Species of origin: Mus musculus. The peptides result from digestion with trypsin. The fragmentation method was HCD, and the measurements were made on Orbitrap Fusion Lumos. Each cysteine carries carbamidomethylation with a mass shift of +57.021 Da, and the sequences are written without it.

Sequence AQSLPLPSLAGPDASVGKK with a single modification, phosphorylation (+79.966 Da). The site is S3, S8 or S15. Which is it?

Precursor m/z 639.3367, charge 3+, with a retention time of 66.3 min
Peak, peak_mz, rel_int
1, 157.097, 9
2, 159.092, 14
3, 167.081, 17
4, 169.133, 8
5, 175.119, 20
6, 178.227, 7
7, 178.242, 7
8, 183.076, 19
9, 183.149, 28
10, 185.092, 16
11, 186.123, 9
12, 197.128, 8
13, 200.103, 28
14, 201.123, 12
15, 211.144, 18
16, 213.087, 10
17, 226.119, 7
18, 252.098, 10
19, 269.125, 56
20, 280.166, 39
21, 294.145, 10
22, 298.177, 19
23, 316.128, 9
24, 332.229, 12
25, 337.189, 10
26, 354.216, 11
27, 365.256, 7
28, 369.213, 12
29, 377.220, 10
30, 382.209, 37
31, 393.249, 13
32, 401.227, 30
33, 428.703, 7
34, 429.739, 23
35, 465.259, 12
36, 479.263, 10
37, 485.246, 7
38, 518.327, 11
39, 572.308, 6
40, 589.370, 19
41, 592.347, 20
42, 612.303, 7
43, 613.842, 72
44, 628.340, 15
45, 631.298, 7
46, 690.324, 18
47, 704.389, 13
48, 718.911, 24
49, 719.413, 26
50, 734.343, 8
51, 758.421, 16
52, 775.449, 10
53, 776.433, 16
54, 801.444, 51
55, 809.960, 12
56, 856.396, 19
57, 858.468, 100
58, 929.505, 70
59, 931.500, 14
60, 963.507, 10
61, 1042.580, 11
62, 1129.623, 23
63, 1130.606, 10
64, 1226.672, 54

It is S3, and not S8, that fits y13++ at 613.842, y15++ at 718.911 and y13 at 1226.672. When tested against y13++ at 613.842, y9 at 858.468 and y10 at 929.505, the placement at S3 holds and the placement at S15 does not. Site: S3. Peptide: AQS[+79.9663]LPLPSLAGPDASVGKK.

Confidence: 99%
Labelled peaks:
* 332.229 = y3
* 518.327 = y5
* 589.370 = y6
* 704.389 = y7
* 801.444 = y8
* 401.227 = y8++
* 858.468 = y9
* 429.739 = y9++
* 929.505 = y10
* 465.259 = y10++
* 1042.580 = y11
* 1129.623 = y12
* 1226.672 = y13
* 613.842 = y13++
* 718.911 = y15++
* 775.449 = y16++
* 200.103 = b2
* 690.324 = b6
* 809.960 = y17-H3PO4++
* 183.076 = b2-NH3
* 269.125 = b3-H3PO4
* 382.209 = b4-H3PO4
* 479.263 = b5-H3PO4
* 592.347 = b6-H3PO4
* 776.433 = b8-H3PO4
* 856.396 = b8-H2O
* 157.097 = int VG
* 167.081 = int PS-H2O
* 183.149 = int LP-CO
* 185.092 = int PS
* 186.123 = int GK
* 201.123 = int SL
* 211.144 = int LP
* 213.087 = int PD
* 226.119 = int AGP
* 280.166 = int LPS-H2O
* 298.177 = int LPS
* 369.213 = int PSLA
* 719.413 = y15++ M+1